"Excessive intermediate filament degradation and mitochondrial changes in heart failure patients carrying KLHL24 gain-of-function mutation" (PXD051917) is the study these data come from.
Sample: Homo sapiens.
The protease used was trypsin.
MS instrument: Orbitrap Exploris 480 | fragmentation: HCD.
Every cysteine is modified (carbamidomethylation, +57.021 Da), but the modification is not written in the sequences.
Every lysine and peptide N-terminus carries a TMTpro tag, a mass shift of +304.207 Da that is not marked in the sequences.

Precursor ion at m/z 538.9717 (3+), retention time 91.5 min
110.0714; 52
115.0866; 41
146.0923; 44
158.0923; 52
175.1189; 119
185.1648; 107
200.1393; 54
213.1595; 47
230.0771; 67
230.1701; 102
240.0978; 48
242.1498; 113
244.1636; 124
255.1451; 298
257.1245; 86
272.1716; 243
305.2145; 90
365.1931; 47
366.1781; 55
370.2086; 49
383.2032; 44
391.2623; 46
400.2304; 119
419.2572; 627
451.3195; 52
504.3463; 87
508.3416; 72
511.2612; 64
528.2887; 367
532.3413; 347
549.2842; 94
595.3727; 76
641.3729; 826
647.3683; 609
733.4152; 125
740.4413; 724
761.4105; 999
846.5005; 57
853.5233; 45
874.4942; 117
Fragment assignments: 305.2145: tag ion, 451.3195: y1, 508.3416: y2, 549.2842: b2, 595.3727: y3
Likeliest peptide: EDVLAGMSGK
Conf.: 0.90
Close rivals: nothing close
Molecular formula: C57[13C]14H121N13[15N]4O22S; Calculated monoisotopic mass: 1613.8944 Da; Precursor error: -0.7 ppm; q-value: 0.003; Protein: DNA topoisomerase 2-beta (TOP2B, Q02880); Location: 1205-1214; Stretches of unproven order: E1-D2, V3-M7
Likely interfering peptide: NLDNIVLQQPR (3+), giving 175.1189: y1, 272.1716: y2, 400.2304: y3, 528.2887: y4, 532.3413: b2, 641.3729: y5, 647.3683: b3, 740.4413: y6, 761.4105: b4, 853.5233: y7, 874.4942: b5